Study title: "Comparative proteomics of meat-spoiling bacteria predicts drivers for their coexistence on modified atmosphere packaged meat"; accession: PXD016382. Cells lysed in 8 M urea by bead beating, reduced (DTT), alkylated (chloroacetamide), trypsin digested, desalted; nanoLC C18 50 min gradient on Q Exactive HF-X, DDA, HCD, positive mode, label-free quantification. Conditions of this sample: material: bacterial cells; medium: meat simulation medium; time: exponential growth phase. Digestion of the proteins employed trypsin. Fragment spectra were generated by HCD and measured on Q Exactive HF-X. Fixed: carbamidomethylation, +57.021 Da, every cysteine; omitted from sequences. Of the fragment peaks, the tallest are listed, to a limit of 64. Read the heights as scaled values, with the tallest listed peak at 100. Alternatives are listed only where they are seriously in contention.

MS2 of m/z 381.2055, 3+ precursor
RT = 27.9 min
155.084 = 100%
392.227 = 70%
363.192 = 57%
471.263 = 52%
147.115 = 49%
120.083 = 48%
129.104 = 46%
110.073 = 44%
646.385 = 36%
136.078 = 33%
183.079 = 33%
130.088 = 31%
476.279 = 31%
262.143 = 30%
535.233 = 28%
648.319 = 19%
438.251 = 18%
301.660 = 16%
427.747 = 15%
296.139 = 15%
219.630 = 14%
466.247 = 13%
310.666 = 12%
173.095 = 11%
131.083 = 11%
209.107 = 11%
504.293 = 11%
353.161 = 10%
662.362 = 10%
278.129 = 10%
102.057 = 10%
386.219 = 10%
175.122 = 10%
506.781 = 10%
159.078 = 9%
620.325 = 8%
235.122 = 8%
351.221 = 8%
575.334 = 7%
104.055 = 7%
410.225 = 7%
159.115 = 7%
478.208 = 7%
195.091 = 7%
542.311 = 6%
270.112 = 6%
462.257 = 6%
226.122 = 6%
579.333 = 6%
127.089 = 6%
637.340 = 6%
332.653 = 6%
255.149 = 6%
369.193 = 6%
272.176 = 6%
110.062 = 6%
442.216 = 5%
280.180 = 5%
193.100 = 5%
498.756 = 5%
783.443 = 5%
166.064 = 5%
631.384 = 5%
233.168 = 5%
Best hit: EASAHGIITDK
Confidence: 0.99
Could also be: none close
PTMs: none
Calculated mass: 1140.5775 Da
Precursor error: +15.0 ppm
Share of listed intensity explained: 60%
Species: Carnobacterium maltaromaticum
Residues the ladder does not order: G6-I7
Matched peaks:
102.057	a1
110.073	immonium H
129.104	y1-H2O
130.088	y1-NH3
131.083	int(AS-CO)
147.115	y1
159.078	int(AS)
173.095	a2
183.079	b2-H2O
195.091	int(HG)
209.107	int(AH)
262.143	y2
270.112	b3-H2O
278.129	int(SAH-H2O)
296.139	int(SAH)
353.161	int(SAHG)
363.192	y3
392.227	y7²⁺
427.747	y8²⁺
462.257	y9-H2O²⁺
471.263	y9²⁺
476.279	y4
478.208	b5-H2O
506.781	y10²⁺
535.233	b6-H2O
646.385	y6
648.319	b7-H2O
783.443	y7